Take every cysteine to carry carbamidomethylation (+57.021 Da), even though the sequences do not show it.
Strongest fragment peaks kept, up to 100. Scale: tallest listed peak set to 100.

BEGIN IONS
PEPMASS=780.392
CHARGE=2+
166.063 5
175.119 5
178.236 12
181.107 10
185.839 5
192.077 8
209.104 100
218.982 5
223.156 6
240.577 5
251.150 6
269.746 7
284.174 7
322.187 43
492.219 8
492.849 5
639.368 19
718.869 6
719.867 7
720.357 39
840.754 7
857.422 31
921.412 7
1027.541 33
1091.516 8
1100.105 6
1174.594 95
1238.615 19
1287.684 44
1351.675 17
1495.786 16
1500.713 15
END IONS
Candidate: AHIFGLHVAEYM[+15.9949]R [high]
Mods: oxidation on M12
Chemical formula: C71H106N20O18S
Theoretical neutral mass: 1558.7715 Da
Matched intensity: 66%
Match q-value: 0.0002
Residues the ladder does not order: A1-H2, G5-L6, H7-Y11
Interpreted peaks: 175.119 [y1] | 181.107 [a2] | 209.104 [b2] | 322.187 [b3] | 639.368 [b6] | 857.422 [y7-CH4SO] | 921.412 [y7] | 1091.516 [y9] | 1174.594 [y10-CH4SO] | 1238.615 [b11] | 1287.684 [y11-CH4SO] | 1351.675 [y11]

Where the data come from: Species listed for the study: Spodoptera frugiperda and Trichoplusia ni. The sample: strain: High Five; material: cells; extract: tryptic peptides, high pH reversed-phase prefractionated; method: MaxQuant Andromeda peak list, HCD FTMS. Peptides were produced with trypsin as the protease. Multiply charged fragments may be listed at their singly charged m/z, since the data were charge-deconvoluted.